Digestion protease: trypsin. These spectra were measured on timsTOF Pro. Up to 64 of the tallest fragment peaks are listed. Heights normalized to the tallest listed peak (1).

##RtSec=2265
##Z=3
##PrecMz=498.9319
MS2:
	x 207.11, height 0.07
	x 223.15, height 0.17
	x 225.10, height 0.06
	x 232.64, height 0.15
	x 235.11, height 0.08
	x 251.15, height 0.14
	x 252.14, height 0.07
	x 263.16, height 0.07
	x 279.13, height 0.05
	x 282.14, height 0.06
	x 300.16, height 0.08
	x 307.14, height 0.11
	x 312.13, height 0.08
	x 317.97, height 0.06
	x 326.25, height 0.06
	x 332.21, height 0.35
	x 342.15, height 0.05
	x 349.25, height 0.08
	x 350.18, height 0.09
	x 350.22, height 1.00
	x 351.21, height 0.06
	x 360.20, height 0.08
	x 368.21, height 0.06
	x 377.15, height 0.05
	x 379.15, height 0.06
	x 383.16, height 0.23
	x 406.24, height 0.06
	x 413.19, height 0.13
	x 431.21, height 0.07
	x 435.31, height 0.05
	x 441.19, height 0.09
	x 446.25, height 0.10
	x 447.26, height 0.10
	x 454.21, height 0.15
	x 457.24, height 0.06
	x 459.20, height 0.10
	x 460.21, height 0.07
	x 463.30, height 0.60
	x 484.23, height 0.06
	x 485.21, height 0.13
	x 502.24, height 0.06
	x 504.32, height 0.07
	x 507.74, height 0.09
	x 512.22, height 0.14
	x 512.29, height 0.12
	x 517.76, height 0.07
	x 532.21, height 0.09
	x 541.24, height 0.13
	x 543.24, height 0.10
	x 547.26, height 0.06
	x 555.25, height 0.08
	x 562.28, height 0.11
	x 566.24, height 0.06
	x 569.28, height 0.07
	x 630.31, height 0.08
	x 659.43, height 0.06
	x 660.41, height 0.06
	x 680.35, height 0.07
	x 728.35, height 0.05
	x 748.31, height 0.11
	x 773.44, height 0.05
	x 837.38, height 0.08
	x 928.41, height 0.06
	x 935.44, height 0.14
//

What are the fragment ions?
307.14 -> y2 +C[+57.0215]K, 454.21 -> y3 +F, 541.24 -> y4 +S, 383.16 -> y6++ +SH, 935.44 -> y8 +VA, 251.15 -> b2 +HL, 350.22 -> b3 +V, 463.30 -> b4 +L, 659.43 -> b6 +PV, 748.31 -> y6-NH3, 507.74 -> y9-H2O++, 332.21 -> b3-H2O, 512.29 -> b10-H2O++, 223.15 -> a2, 225.10 -> internal SH, 312.13 -> internal SHS, 459.20 -> internal SHSF

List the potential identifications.
HLVLPVASHSFC[+57.0215]K, 99%

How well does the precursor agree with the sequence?
The m/z should be 498.9344 in theory, so the error is -5.0 ppm.